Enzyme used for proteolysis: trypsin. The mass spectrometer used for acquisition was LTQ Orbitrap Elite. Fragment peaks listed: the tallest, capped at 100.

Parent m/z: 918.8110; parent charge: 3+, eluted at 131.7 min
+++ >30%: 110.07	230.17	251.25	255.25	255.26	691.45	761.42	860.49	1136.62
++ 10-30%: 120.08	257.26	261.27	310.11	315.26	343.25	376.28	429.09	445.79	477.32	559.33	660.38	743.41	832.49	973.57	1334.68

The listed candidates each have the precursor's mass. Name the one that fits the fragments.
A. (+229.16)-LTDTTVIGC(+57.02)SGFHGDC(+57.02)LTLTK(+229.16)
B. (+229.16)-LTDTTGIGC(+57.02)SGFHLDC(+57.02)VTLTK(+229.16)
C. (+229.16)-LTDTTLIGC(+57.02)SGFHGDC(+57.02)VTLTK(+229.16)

Option A: (+229.16)-LTDTTVIGC(+57.02)SGFHGDC(+57.02)LTLTK(+229.16). b and y ions matched to peaks: 11 for A, 7 for B and 7 for C.

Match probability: 0.99
Annotation: {"110.07": "immonium H", "120.08": "immonium F", "230.17": "whole tag", "310.11": "int HGD", "315.26": "a1", "343.25": "b1", "376.28": "y1", "477.32": "y2", "559.33": "b3", "660.38": "b4", "691.45": "y4", "743.41": "b5-H2O", "761.42": "b5", "832.49": "a6", "860.49": "b6", "973.57": "b7", "1136.62": "y8", "1334.68": "b11"}